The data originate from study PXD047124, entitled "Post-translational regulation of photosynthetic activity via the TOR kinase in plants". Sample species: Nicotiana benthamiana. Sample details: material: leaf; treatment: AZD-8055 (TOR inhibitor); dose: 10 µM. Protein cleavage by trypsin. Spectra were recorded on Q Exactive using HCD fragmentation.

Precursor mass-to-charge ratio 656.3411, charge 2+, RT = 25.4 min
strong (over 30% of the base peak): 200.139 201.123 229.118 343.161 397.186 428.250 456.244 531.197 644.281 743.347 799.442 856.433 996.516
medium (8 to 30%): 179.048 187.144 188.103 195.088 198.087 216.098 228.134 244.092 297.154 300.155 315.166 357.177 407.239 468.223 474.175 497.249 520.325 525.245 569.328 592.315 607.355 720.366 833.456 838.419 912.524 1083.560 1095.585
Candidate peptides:
- VENIIVIGHSAC[Carbamidomethyl] (95%)
Mods: carbamidomethylation on C12; Elemental formula: C56H94N16O18S; Calculated monoisotopic mass: 1310.6653 Da; Precursor error: +1.8 ppm; Intensity explained: 66%; Order not fixed by the main ion series: V1-E2, H9-A11
Identified fragments: b3 at 343.161; y8 at 856.433; y7 at 743.347; b2 at 229.118; y5 at 531.197; y6 at 644.281; a2 at 201.123; int. NI-CO at 200.139; a4 at 428.250; b4 at 456.244; int. EN-CO at 216.098; int. NI at 228.134; y4 at 474.175; y1 at 179.048; y10 at 1083.560; a3 at 315.166; int. EN at 244.092; int. GH at 195.088; int. ENI at 357.177; y8-H2O at 838.419; b5 at 569.328; int. VIGH at 407.239